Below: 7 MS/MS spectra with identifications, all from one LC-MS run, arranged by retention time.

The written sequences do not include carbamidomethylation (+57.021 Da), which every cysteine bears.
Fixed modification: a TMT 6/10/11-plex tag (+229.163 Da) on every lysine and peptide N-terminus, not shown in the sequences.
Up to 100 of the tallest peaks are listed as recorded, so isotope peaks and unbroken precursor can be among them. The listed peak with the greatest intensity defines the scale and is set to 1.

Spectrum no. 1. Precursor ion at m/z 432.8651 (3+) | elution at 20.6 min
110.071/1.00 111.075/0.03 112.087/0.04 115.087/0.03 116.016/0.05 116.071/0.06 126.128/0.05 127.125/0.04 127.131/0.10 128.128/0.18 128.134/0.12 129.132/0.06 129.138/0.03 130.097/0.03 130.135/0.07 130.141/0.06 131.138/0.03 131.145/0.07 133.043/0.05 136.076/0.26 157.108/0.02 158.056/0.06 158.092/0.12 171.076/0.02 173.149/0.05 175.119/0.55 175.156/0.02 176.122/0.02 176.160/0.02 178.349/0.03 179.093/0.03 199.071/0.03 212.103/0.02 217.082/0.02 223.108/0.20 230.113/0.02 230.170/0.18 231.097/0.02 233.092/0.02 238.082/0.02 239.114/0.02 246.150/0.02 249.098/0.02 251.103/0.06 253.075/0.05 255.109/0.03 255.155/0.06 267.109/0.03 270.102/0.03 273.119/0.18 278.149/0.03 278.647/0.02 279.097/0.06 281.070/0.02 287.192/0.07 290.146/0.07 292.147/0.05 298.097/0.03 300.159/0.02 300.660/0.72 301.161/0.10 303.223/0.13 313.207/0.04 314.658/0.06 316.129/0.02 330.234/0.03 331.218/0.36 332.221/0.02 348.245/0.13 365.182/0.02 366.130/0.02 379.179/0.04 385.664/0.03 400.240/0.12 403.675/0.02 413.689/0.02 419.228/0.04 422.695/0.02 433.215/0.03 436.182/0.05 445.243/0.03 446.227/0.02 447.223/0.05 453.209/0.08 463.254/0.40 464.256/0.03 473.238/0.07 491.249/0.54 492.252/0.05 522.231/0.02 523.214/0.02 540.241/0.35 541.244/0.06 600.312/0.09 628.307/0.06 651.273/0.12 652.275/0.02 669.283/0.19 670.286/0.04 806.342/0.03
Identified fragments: 175.119 is y1 +R; 290.146 is y2 +D; 453.209 is y3 +Y; 540.241 is y4 +S; 669.283 is y5 +E; 806.342 is y6 +H; 403.675 is y6++; 331.218 is b1 +T; 491.249 is b2 +C; 628.307 is b3 +H; 314.658 is b3++; 379.179 is b4++ +E; 422.695 is b5++ +S; 157.108 is y1-H2O; 158.092 is y1-NH3; 273.119 is y2-NH3; 436.182 is y3-NH3; 522.231 is y4-H2O; 523.214 is y4-NH3; 651.273 is y5-H2O; 473.238 is b2-H2O; 413.689 is b5-H2O++; 303.223 is a1; 463.254 is a2; 600.312 is a3; 199.071 is int ES-H2O; 217.082 is int ES; 223.108 is int SY-CO; 233.092 is int SY-H2O; 239.114 is int HE-CO; 249.098 is int HE-H2O; 251.103 is int SY; 267.109 is int HE; 270.102 is int CH-CO; 279.097 is int YD; 298.097 is int CH; 366.130 is int SYD; 110.071 is imm. H; 112.087 is imm. R-NH3; 133.043 is imm. C(cam); 136.076 is imm. Y; 230.170 is cleaved tag; 126.128 is tag reporter; 127.125 is tag reporter; 127.131 is tag reporter; 128.128 is tag reporter; 128.134 is tag reporter; 129.132 is tag reporter; 129.138 is tag reporter; 130.135 is tag reporter; 130.141 is tag reporter; 131.138 is tag reporter; 131.145 is tag reporter; 111.075 is imm. H M+1; 176.122 is y1 M+1; 332.221 is b1 M+1; 464.256 is a2 M+1; 492.252 is b2 M+1; 541.244 is y4 M+1; 652.275 is y5-H2O M+1; 670.286 is y5 M+1
Suggested sequence: TCHESYDR
Estimated confidence: 99%

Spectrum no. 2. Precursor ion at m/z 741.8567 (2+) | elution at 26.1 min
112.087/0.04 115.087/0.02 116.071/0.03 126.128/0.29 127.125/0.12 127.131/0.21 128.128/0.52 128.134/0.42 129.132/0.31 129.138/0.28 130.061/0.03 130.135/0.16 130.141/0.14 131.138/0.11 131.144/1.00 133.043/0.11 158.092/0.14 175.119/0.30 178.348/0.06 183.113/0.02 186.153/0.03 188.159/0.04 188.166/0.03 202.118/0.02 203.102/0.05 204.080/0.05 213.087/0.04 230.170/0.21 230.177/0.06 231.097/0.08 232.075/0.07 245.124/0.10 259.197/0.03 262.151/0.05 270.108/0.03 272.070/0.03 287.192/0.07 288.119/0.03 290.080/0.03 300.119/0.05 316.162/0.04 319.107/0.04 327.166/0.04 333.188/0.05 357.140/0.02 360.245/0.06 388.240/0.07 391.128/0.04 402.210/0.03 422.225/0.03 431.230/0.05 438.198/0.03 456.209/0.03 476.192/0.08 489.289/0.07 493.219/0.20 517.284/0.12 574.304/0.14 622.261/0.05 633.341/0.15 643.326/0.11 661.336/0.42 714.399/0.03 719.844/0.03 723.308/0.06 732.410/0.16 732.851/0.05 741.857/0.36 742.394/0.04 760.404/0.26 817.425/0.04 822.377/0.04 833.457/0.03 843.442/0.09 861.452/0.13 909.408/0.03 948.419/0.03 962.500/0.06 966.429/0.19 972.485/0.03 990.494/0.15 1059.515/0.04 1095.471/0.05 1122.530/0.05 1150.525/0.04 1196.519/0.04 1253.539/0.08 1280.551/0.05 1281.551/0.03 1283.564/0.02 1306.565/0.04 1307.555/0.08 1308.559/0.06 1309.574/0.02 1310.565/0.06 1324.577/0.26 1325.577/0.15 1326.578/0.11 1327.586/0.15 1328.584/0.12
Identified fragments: 175.119 is y1 +R; 262.151 is y2 +S; 333.188 is y3 +A; 493.219 is y4 +C; 622.261 is y5 +E; 723.308 is y6 +T; 822.377 is y7 +V; 909.408 is y8 +S; 966.429 is y9 +G; 1095.471 is y10 +E; 1196.519 is y11 +T; 287.192 is b1 +G; 388.240 is b2 +T; 517.284 is b3 +E; 574.304 is b4 +G; 661.336 is b5 +S; 760.404 is b6 +V; 861.452 is b7 +T; 990.494 is b8 +E; 1150.525 is b9 +C; 158.092 is y1-NH3; 245.124 is y2-NH3; 316.162 is y3-NH3; 476.192 is y4-NH3; 948.419 is y9-H2O; 643.326 is b5-H2O; 843.442 is b7-H2O; 972.485 is b8-H2O; 259.197 is a1; 360.245 is a2; 489.289 is a3; 633.341 is a5; 732.410 is a6; 833.457 is a7; 962.500 is a8; 1122.530 is a9; 732.851 is precursor-H2O++; 741.857 is precursor++; 203.102 is int TE-CO; 204.080 is int CA-CO; 213.087 is int TE-H2O; 231.097 is int TE; 232.075 is int CA; 270.108 is int TEG-H2O; 272.070 is int EC-H2O; 288.119 is int TEG; 290.080 is int EC; 319.107 is int CAS; 391.128 is int TEC; 112.087 is imm. R-NH3; 133.043 is imm. C(cam); 230.170 is cleaved tag; 126.128 is tag reporter; 127.125 is tag reporter; 127.131 is tag reporter; 128.128 is tag reporter; 128.134 is tag reporter; 129.132 is tag reporter; 129.138 is tag reporter; 130.135 is tag reporter; 130.141 is tag reporter; 131.138 is tag reporter; 131.144 is tag reporter
Suggested sequence: GTEGSVTECASR
Estimated confidence: 99%

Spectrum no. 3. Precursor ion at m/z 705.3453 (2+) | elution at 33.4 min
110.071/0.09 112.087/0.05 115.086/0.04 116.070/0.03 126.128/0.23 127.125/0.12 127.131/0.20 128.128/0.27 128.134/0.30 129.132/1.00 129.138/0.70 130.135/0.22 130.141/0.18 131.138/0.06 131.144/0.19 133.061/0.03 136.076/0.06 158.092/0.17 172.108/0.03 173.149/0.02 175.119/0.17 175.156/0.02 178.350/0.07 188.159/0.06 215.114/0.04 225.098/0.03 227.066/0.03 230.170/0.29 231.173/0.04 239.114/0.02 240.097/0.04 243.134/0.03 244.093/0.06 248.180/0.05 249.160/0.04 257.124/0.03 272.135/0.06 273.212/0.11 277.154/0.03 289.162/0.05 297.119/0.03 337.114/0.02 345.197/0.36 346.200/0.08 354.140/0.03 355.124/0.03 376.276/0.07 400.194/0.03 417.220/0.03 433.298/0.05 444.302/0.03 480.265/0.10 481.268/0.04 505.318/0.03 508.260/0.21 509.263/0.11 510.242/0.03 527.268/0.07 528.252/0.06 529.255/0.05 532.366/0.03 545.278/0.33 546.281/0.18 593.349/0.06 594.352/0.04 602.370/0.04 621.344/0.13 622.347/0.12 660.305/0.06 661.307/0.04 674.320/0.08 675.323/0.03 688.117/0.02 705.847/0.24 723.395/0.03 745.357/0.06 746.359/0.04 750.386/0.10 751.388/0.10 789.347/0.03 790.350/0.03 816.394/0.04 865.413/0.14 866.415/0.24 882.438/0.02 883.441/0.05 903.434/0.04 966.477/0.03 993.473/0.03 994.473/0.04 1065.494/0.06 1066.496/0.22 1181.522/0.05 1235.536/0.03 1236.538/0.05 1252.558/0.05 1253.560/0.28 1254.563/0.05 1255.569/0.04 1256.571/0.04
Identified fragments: 175.119 is y1 +R; 289.162 is y3 +GG; 417.220 is y4 +Q; 545.278 is y5 +Q; 660.305 is y6 +D; 789.347 is y7 +E; 1065.494 is y9 +YL; 345.197 is b1 +D; 508.260 is b2 +Y; 621.344 is b3 +L; 750.386 is b4 +E; 865.413 is b5 +D; 993.473 is b6 +Q; 158.092 is y1-NH3; 215.114 is y2-NH3; 272.135 is y3-NH3; 400.194 is y4-NH3; 528.252 is y5-NH3; 480.265 is a2; 593.349 is a3; 243.134 is int LE; 244.093 is int DQ; 249.160 is int YL-CO; 257.124 is int QQ; 277.154 is int YL; 112.087 is imm. R-NH3; 136.076 is imm. Y; 230.170 is cleaved tag; 126.128 is tag reporter; 127.125 is tag reporter; 127.131 is tag reporter; 128.128 is tag reporter; 128.134 is tag reporter; 129.132 is tag reporter; 129.138 is tag reporter; 130.135 is tag reporter; 130.141 is tag reporter; 131.138 is tag reporter; 131.144 is tag reporter; 231.173 is cleaved tag M+1; 346.200 is b1 M+1; 481.268 is a2 M+1; 509.263 is b2 M+1; 546.281 is y5 M+1; 594.352 is a3 M+1; 661.307 is y6 M+1; 751.388 is b4 M+1
Suggested sequence: DYLEDQQGGR
Estimated confidence: 99%

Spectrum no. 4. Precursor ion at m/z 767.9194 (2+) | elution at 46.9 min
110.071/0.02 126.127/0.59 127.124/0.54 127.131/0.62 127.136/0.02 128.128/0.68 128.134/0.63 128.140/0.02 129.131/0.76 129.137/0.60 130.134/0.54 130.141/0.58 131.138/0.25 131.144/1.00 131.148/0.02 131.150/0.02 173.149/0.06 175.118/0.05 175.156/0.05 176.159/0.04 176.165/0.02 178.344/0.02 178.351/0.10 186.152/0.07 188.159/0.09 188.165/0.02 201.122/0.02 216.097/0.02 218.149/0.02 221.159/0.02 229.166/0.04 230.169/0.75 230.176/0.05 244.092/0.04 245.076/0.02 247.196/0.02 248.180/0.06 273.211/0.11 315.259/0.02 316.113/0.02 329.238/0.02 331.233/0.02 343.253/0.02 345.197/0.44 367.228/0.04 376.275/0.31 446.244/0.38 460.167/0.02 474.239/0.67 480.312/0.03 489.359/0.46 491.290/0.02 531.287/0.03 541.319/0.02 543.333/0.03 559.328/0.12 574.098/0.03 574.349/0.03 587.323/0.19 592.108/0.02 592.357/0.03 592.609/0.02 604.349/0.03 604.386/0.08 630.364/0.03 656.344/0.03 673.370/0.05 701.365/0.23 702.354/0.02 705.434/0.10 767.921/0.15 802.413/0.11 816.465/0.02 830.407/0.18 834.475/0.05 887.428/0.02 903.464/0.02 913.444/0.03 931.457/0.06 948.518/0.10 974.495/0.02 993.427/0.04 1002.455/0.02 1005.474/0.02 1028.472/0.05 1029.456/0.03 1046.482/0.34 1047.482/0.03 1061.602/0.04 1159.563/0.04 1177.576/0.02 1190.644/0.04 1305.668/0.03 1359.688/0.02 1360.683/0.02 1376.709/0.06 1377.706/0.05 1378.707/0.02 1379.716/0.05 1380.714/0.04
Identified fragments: 376.275 is y1 +K; 489.359 is y2 +L; 604.386 is y3 +D; 705.434 is y4 +T; 834.475 is y5 +E; 948.518 is y6 +N; 1061.602 is y7 +I; 1190.644 is y8 +E; 345.197 is b1 +D; 474.239 is b2 +E; 587.323 is b3 +I; 701.365 is b4 +N; 830.407 is b5 +E; 931.457 is b6 +T; 1046.482 is b7 +D; 1159.563 is b8 +L; 816.465 is y5-H2O; 913.444 is b6-H2O; 1028.472 is b7-H2O; 1029.456 is b7-NH3; 446.244 is a2; 559.328 is a3; 673.370 is a4; 802.413 is a5; 903.464 is a6; 767.921 is precursor++; 216.097 is int NE-CO; 244.092 is int NE; 460.167 is int NETD; 230.169 is cleaved tag; 126.127 is tag reporter; 127.124 is tag reporter; 127.131 is tag reporter; 127.136 is tag reporter; 128.128 is tag reporter; 128.134 is tag reporter; 128.140 is tag reporter; 129.131 is tag reporter; 129.137 is tag reporter; 130.134 is tag reporter; 130.141 is tag reporter; 131.138 is tag reporter; 131.144 is tag reporter; 131.148 is tag reporter; 131.150 is tag reporter; 1047.482 is b7 M+1
Suggested sequence: DEINETDLK
Estimated confidence: 99%
Probably co-isolated: VVDSMEDEVQR, 2+, precursor 768.38. Ions: 175.118 is y1; 531.287 is y4; 543.333 is b3; 630.364 is b4; 993.427 is y8; 1005.474 is b7

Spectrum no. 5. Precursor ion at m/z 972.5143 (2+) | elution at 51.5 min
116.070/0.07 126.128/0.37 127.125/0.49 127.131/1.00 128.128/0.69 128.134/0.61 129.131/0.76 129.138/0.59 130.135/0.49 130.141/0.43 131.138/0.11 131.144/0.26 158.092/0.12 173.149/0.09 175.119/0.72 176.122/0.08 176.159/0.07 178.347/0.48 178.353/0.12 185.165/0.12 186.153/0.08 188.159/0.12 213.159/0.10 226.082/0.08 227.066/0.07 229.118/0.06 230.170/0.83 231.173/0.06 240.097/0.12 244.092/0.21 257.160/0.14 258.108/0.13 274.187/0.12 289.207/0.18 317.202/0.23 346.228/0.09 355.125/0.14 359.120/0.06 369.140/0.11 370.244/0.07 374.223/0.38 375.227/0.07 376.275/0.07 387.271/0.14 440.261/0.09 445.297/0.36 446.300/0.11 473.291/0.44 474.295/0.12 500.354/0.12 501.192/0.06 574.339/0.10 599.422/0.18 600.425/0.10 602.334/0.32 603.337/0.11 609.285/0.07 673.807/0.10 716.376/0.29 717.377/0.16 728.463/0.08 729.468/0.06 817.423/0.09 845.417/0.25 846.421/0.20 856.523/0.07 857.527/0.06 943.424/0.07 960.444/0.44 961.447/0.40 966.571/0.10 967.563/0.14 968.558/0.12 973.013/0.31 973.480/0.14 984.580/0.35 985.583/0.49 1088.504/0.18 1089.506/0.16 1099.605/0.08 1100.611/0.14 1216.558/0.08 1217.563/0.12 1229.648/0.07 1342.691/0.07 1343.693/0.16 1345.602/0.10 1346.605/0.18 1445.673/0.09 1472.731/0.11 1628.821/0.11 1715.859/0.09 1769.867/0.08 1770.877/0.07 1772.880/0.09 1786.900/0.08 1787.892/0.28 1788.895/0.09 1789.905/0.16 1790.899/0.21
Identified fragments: 175.119 is y1 +R; 274.187 is y2 +V; 387.271 is y3 +L; 500.354 is y4 +I; 599.422 is y5 +V; 728.463 is y6 +E; 856.523 is y7 +Q; 984.580 is y8 +Q; 1099.605 is y9 +D; 1342.691 is y11 +NE; 317.202 is b1 +S; 374.223 is b2 +G; 473.291 is b3 +V; 602.334 is b4 +E; 716.376 is b5 +N; 845.417 is b6 +E; 960.444 is b7 +D; 1088.504 is b8 +Q; 1216.558 is b9 +Q; 1345.602 is b10 +E; 158.092 is y1-NH3; 257.160 is y2-NH3; 370.244 is y3-NH3; 966.571 is y8-H2O; 967.563 is y8-NH3; 943.424 is b7-NH3; 289.207 is a1; 346.228 is a2; 445.297 is a3; 574.339 is a4; 817.423 is a6; 185.165 is int VI-CO; 213.159 is int VI; 226.082 is int EN-H2O; 229.118 is int VE; 240.097 is int QE-H2O; 244.092 is int EN; 258.108 is int QE; 359.120 is int NED; 501.192 is int EDQQ; 230.170 is cleaved tag; 126.128 is tag reporter; 127.125 is tag reporter; 127.131 is tag reporter; 128.128 is tag reporter; 128.134 is tag reporter; 129.131 is tag reporter; 129.138 is tag reporter; 130.135 is tag reporter; 130.141 is tag reporter; 131.138 is tag reporter; 131.144 is tag reporter; 176.122 is y1 M+1; 231.173 is cleaved tag M+1; 375.227 is b2 M+1; 446.300 is a3 M+1; 474.295 is b3 M+1; 600.425 is y5 M+1; 603.337 is b4 M+1; 717.377 is b5 M+1; 729.468 is y6 M+1; 846.421 is b6 M+1; 857.527 is y7 M+1; 961.447 is b7 M+1; 1089.506 is b8 M+1
Suggested sequence: SGVENEDQQEVILVR
Estimated confidence: 99%

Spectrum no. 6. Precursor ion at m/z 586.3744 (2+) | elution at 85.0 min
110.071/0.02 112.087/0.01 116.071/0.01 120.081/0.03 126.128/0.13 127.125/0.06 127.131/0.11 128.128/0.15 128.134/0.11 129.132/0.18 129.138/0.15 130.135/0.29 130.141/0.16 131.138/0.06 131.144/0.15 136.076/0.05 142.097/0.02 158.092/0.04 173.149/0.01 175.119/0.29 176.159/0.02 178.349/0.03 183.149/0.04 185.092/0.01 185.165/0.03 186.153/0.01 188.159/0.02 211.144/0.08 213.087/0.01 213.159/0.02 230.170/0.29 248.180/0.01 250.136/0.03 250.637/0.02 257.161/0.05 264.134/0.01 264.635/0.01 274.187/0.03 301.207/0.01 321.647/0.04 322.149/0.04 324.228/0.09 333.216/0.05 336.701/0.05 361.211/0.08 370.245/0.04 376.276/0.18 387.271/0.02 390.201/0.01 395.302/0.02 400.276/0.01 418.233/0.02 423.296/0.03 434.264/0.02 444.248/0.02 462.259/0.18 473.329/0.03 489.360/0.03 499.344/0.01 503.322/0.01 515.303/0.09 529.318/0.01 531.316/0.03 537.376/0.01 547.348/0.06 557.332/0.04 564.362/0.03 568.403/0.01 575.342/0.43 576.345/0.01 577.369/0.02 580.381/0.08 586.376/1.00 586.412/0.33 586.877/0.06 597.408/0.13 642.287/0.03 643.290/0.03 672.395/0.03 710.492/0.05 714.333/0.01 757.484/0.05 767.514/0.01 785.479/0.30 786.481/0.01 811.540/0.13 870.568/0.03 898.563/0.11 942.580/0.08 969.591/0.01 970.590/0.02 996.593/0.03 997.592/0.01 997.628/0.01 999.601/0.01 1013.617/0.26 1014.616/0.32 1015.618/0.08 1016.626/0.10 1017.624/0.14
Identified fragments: 175.119 is y1 +R; 274.187 is y2 +V; 387.271 is y3 +L; 597.408 is y5 +PL; 710.492 is y6 +I; 811.540 is y7 +T; 361.211 is b1 +M; 462.259 is b2 +T; 575.342 is b3 +I; 672.395 is b4 +P; 785.479 is b5 +L; 898.563 is b6 +L; 997.628 is b7 +V; 158.092 is y1-NH3; 257.161 is y2-NH3; 370.245 is y3-NH3; 580.381 is y5-NH3; 444.248 is b2-H2O; 557.332 is b3-H2O; 333.216 is a1; 434.264 is a2; 547.348 is a3; 757.484 is a5; 870.568 is a6; 577.369 is precursor-H2O++; 586.376 is precursor++; 183.149 is int IP-CO; 185.165 is int LV-CO; 211.144 is int IP; 213.159 is int LV; 324.228 is int IPL; 423.296 is int PLLV; 112.087 is imm. R-NH3; 230.170 is cleaved tag; 126.128 is tag reporter; 127.125 is tag reporter; 127.131 is tag reporter; 128.128 is tag reporter; 128.134 is tag reporter; 129.132 is tag reporter; 129.138 is tag reporter; 130.135 is tag reporter; 130.141 is tag reporter; 131.138 is tag reporter; 131.144 is tag reporter; 576.345 is b3 M+1; 586.877 is precursor++ M+1; 786.481 is b5 M+1
Suggested sequence: MTIPLLVR
Estimated confidence: 99%

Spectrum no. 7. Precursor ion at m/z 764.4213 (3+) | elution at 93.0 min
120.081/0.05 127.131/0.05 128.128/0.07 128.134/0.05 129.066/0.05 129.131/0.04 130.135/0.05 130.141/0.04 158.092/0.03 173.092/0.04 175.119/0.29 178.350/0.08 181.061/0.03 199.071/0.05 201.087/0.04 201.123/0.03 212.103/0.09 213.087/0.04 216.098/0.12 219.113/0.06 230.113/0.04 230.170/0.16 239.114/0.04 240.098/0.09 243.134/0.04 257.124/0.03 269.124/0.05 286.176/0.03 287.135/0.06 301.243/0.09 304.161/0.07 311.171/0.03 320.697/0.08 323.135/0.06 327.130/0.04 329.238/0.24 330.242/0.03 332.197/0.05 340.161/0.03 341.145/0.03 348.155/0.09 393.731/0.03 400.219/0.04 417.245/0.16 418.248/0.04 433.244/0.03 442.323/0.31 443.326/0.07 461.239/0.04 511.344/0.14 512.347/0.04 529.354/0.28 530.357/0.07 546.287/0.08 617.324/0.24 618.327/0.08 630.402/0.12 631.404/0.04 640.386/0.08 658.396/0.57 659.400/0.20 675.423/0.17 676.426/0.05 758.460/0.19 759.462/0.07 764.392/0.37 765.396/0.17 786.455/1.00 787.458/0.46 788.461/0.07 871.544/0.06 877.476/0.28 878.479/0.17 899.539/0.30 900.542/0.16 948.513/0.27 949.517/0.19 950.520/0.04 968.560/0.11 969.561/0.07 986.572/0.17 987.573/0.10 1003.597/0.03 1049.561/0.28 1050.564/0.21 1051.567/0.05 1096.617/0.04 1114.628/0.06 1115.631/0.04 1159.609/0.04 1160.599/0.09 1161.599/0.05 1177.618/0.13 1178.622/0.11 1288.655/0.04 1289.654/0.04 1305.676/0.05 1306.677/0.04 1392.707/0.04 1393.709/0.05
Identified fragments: 175.119 is y1 +R; 304.161 is y2 +E; 417.245 is y3 +I; 546.287 is y4 +E; 617.324 is y5 +A; 877.476 is y7 +LF; 948.513 is y8 +A; 1049.561 is y9 +T; 1177.618 is y10 +Q; 1305.676 is y11 +Q; 1392.707 is y12 +S; 329.238 is b1 +V; 442.323 is b2 +L; 529.354 is b3 +S; 658.396 is b4 +E; 786.455 is b5 +Q; 899.539 is b6 +L; 986.572 is b7 +S; 1114.628 is b8 +Q; 158.092 is y1-NH3; 287.135 is y2-NH3; 400.219 is y3-NH3; 1159.609 is y10-H2O; 1160.599 is y10-NH3; 1288.655 is y11-NH3; 511.344 is b3-H2O; 640.386 is b4-H2O; 968.560 is b7-H2O; 1096.617 is b8-H2O; 301.243 is a1; 630.402 is a4; 758.460 is a5; 871.544 is a6; 173.092 is int TA; 201.087 is int AE; 201.123 is int LS; 212.103 is int QT-H2O; 216.098 is int SQ; 219.113 is int FA; 230.113 is int QT; 243.134 is int EI; 257.124 is int QQ; 286.176 is int TAL; 332.197 is int ALF; 348.155 is int FAE; 433.244 is int TALF; 461.239 is int LFAE; 120.081 is imm. F; 230.170 is cleaved tag; 127.131 is tag reporter; 128.128 is tag reporter; 128.134 is tag reporter; 129.131 is tag reporter; 130.135 is tag reporter; 130.141 is tag reporter; 330.242 is b1 M+1; 418.248 is y3 M+1; 443.326 is b2 M+1; 512.347 is b3-H2O M+1; 530.357 is b3 M+1; 618.327 is y5 M+1; 631.404 is a4 M+1; 659.400 is b4 M+1; 759.462 is a5 M+1; 787.458 is b5 M+1; 788.461 is b5 M+2; 878.479 is y7 M+1; 900.542 is b6 M+1; 949.517 is y8 M+1; 950.520 is y8 M+2; 969.561 is b7-H2O M+1; 987.573 is b7 M+1; 1050.564 is y9 M+1; 1051.567 is y9 M+2; 1115.631 is b8 M+1; 1161.599 is y10-NH3 M+1; 1178.622 is y10 M+1; 1289.654 is y11-NH3 M+1; 1306.677 is y11 M+1; 1393.709 is y12 M+1
Suggested sequence: VLSEQLSQQTALFAEIER
Estimated confidence: 99%

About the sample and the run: The study's record names Homo sapiens and Mus musculus. Conditions of this sample: material: patient-derived xenograft tumor; clinical group: ER-positive breast cancer; fraction: 05. The digestion used trypsin. Instrument: LTQ Orbitrap (fragmentation by HCD).